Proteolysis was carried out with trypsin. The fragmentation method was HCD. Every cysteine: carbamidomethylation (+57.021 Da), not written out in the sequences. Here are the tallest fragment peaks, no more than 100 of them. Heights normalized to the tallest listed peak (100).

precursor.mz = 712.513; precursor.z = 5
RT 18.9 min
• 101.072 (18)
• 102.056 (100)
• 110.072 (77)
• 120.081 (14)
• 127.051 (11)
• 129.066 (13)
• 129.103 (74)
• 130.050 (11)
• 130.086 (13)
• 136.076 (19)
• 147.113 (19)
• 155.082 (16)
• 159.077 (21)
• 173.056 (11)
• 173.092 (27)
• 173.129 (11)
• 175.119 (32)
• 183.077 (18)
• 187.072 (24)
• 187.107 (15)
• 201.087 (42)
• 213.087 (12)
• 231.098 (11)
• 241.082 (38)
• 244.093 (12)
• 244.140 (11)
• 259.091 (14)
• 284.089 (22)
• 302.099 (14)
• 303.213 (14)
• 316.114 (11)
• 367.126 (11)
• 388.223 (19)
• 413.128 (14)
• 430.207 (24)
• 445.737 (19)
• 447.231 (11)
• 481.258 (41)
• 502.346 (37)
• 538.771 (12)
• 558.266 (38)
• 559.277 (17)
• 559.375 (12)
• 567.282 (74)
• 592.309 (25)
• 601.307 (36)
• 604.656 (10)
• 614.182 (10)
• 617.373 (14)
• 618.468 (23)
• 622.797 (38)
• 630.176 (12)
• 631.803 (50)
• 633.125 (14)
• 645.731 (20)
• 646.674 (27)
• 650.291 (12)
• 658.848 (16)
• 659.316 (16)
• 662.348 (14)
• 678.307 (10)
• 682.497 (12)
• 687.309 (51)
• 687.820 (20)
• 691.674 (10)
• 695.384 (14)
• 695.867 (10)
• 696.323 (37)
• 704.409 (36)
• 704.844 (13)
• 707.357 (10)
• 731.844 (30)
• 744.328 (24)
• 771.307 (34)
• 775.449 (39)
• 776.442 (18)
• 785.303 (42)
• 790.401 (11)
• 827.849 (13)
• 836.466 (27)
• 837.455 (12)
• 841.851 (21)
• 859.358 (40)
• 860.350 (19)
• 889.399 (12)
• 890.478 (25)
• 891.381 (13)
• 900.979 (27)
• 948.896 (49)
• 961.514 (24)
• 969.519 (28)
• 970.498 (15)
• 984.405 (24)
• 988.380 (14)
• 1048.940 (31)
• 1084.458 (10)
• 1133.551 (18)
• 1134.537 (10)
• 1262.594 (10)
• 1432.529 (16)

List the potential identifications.
SRGEQEGDEEEEGHIVDAEAEEGDADASDAKRK 99%

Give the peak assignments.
{"imm(Q)": 101.072, "imm(E)": 102.056, "imm(H)": 110.072, "y1-H2O": 129.103, "y1-NH3": 130.086, "y1": 147.113, "internal-AS": 159.077, "internal-GD": 173.056, "internal-AE-CO": 173.092, "internal-AE-H2O": 183.077, "internal-GE": 187.072, "internal-AE": 201.087, "internal-EE-CO": 231.098, "internal-EE-H2O": 241.082, "internal-GDA": 244.093, "b2": 244.140, "internal-EE": 259.091, "internal-EGD-H2O": 284.089, "internal-EGD": 302.099, "y2": 303.213, "internal-EEG": 316.114, "y7²⁺": 388.223, "b4": 430.207, "y8²⁺": 445.737, "y9²⁺": 481.258, "y4": 502.346, "y10²⁺": 538.771, "b5": 558.266, "y11²⁺": 567.282, "y5": 617.373, "y12-H2O²⁺": 622.797, "y12²⁺": 631.803, "a6": 659.316, "b6": 687.309, "y13-NH3²⁺": 687.820, "y13²⁺": 696.323, "y6": 704.409, "y14²⁺": 731.844, "b7": 744.328, "y7": 775.449, "b14²⁺": 785.303, "b15²⁺": 841.851, "b8": 859.358, "y17²⁺": 889.399, "y8": 890.478, "b16²⁺": 891.381, "b17²⁺": 948.896, "y9": 961.514, "b18²⁺": 984.405, "b9": 988.380, "b19²⁺": 1048.940, "b20²⁺": 1084.458, "y11": 1133.551, "y12": 1262.594, "b13": 1432.529}